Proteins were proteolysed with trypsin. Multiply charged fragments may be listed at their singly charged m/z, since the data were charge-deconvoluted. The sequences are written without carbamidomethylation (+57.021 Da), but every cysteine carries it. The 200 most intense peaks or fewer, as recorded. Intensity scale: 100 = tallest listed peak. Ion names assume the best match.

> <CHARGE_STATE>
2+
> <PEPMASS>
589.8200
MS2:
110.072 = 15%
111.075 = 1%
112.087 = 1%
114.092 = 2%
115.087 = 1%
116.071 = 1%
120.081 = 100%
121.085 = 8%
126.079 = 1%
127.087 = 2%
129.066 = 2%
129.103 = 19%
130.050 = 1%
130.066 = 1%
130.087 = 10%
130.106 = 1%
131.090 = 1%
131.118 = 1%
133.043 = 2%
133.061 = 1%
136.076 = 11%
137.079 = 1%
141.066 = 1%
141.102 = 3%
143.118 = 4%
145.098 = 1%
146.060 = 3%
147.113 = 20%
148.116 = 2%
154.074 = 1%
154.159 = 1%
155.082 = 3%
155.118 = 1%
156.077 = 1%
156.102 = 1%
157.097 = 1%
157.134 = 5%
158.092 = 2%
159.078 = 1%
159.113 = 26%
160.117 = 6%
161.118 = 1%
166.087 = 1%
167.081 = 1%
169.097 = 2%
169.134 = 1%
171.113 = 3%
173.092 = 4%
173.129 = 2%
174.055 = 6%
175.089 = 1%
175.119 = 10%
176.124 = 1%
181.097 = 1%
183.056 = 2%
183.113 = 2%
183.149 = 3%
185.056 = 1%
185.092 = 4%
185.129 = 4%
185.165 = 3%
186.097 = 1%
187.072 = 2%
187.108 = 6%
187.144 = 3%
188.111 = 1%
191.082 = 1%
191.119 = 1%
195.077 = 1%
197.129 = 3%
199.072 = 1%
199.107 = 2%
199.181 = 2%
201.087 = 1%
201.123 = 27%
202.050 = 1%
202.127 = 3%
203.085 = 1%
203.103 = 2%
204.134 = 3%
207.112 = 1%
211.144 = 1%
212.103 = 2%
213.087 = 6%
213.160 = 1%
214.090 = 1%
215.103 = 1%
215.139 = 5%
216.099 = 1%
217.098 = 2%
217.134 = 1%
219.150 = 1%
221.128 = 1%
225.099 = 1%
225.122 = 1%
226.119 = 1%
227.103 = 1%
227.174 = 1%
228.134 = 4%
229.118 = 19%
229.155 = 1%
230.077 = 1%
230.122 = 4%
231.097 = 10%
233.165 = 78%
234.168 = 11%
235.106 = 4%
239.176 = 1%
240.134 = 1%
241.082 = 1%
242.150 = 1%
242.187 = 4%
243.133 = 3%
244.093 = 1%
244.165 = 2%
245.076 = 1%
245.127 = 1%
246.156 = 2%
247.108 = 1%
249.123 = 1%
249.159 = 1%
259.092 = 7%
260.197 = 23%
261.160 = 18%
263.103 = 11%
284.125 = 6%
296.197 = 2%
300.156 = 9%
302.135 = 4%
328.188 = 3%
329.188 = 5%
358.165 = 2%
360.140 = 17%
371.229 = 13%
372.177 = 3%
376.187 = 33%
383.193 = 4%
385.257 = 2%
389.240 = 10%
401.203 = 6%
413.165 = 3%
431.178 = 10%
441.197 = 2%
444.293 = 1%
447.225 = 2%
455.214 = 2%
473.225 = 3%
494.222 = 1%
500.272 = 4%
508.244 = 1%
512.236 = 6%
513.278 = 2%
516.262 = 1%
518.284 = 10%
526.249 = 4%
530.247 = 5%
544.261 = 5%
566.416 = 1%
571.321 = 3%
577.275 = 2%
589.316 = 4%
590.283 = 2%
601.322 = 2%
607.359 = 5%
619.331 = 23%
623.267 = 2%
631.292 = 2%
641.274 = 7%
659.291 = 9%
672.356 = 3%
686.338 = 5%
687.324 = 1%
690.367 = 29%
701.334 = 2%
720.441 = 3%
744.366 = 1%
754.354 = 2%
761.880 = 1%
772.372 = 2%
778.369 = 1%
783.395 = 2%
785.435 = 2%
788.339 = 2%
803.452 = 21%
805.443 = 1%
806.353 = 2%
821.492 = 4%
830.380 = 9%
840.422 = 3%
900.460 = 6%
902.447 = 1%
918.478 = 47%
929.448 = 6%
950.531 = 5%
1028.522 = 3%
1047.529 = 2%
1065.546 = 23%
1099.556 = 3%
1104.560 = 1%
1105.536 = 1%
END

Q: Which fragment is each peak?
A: y1 (147.113), y2 (260.197), y3 (389.240), y4 (518.284), y5 (619.331), y6 (690.367), y7 (803.452), y8 (918.478), y9 (1065.546), b2 (261.160), b3 (376.187), y1-H2O (129.103), y1-NH3 (130.087), y2-H2O (242.187), y3-H2O (371.229), y4-H2O (500.272), y5-H2O (601.322), y6-H2O (672.356), y7-H2O (785.435), y8-H2O (900.460), y9-H2O (1047.529), a2 (233.165), int(AT-CO) (145.098), int(AT-H2O) (155.082), int(LA-CO) (157.134), int(AT) (173.092), int(LA) (185.129), int(DL-CO) (201.123), int(TE-CO) (203.103), int(TE-H2O) (213.087), int(EL-CO) (215.139), int(EL-H2O) (225.122), int(DL) (229.118), int(TE) (231.097), int(FD-CO) (235.106), int(EE-H2O) (241.082), int(EL) (243.133), int(EE) (259.092), int(FD) (263.103), int(ATE-H2O) (284.125), int(DLA) (300.156), int(ATE) (302.135), int(TEE) (360.140), int(EEL) (372.177), int(DLAT) (401.203), int(ATEE) (431.178), int(FDLA) (447.225), int(TEEL) (473.225), imm(F) (120.081), imm(F) isotope (121.085), y1-NH3 isotope (131.090), y1 isotope (148.116), int(DL-CO) isotope (202.127), int(TE-H2O) isotope (214.090), int(DL) isotope (230.122), a2 isotope (234.168)

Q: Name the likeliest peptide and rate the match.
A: {"IFDLATEELK": 0.99}

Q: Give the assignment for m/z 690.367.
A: The ion at m/z 690.367 is y6, corresponding to the last 6 residues (ATEELK), charge 1+.

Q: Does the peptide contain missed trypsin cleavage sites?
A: Zero missed sites.

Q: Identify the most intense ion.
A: The peak at m/z 120.081 is imm(F): the immonium ion of phenylalanine.